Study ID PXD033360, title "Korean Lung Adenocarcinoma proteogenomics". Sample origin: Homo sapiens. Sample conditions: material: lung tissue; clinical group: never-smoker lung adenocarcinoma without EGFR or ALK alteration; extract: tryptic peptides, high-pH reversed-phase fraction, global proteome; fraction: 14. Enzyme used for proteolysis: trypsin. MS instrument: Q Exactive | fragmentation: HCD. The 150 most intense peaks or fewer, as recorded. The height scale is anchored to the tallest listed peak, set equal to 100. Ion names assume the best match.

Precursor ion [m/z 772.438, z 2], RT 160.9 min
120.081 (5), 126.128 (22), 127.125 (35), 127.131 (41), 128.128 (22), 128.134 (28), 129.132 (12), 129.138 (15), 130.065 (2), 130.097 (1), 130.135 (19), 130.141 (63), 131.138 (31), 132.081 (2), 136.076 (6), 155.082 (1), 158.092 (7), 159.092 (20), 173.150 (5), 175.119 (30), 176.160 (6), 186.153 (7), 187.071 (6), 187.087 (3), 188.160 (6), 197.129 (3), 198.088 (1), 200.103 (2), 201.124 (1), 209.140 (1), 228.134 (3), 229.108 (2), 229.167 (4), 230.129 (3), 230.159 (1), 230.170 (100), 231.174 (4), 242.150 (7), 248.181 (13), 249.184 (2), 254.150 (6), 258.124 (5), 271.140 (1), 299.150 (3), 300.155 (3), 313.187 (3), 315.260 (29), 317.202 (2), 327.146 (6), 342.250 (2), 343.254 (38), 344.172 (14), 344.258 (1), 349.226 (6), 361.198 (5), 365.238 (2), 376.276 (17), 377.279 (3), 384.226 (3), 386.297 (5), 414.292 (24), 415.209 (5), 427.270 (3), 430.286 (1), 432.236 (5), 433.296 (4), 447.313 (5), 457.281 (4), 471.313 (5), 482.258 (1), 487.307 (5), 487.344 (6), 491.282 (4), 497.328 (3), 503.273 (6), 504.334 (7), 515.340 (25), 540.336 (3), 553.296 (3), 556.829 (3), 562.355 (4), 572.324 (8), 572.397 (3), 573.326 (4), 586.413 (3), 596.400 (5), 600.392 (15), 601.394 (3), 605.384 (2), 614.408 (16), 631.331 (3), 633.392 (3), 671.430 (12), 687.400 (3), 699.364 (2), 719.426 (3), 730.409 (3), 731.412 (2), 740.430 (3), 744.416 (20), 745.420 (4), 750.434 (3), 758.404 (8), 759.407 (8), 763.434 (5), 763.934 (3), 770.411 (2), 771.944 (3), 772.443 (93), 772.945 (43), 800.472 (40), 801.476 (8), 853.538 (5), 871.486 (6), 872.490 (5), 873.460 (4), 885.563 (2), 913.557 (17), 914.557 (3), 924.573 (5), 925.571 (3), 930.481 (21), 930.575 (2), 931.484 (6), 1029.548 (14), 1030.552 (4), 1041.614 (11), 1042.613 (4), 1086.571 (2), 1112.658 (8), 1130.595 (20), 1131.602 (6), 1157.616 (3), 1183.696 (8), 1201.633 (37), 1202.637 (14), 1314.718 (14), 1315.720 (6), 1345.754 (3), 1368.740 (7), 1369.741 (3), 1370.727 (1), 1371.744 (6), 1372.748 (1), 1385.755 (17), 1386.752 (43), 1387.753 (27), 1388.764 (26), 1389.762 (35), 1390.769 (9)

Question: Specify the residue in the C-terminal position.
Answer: Arginine [R].

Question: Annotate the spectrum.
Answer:
175.119 → y1 +R
361.198 → y2 +W
432.236 → y3 +A
503.273 → y4 +A
631.331 → y5 +Q
744.416 → y6 +L
873.460 → y7 +E
930.481 → y8 +G
1029.548 → y9 +V
1130.595 → y10 +T
1201.633 → y11 +A
343.254 → b1 +[+229.1629]-L
414.292 → b2 +A
515.340 → b3 +T
614.408 → b4 +V
671.430 → b5 +G
800.472 → b6 +E
913.557 → b7 +L
1041.614 → b8 +Q
1112.658 → b9 +A
1183.696 → b10 +A
158.092 → y1-NH3
344.172 → y2-NH3
415.209 → y3-NH3
497.328 → b3-H2O
596.400 → b4-H2O
315.260 → a1
386.297 → a2
487.344 → a3
586.413 → a4
885.563 → a7
763.434 → parent-H2O 2+
772.443 → parent 2+
187.071 → internal-GE
200.103 → internal-QA
201.124 → internal-TV
230.129 → internal-AW-CO
242.150 → internal-LQ
258.124 → internal-AW
271.140 → internal-QAA
300.155 → internal-GEL
313.187 → internal-LQA
384.226 → internal-LQAA
159.092 → imm. W
230.170 → intact tag
126.128 → tag reporter
127.125 → tag reporter
127.131 → tag reporter
128.128 → tag reporter
128.134 → tag reporter
129.132 → tag reporter
129.138 → tag reporter
130.135 → tag reporter
130.141 → tag reporter
131.138 → tag reporter
231.174 → intact tag isotope
344.258 → b1 isotope
745.420 → y6 isotope
763.934 → parent-H2O 2+ isotope
772.945 → parent 2+ isotope
801.476 → b6 isotope
914.557 → b7 isotope
931.484 → y8 isotope
1030.552 → y9 isotope
1042.613 → b8 isotope
1131.602 → y10 isotope
1202.637 → y11 isotope

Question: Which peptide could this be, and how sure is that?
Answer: [+229.1629]-LATVGELQAAWR
Confidence in the match: 90%

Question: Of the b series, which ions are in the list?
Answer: b1, b2, b3, b4, b5, b6, b7, b8, b9 and b10.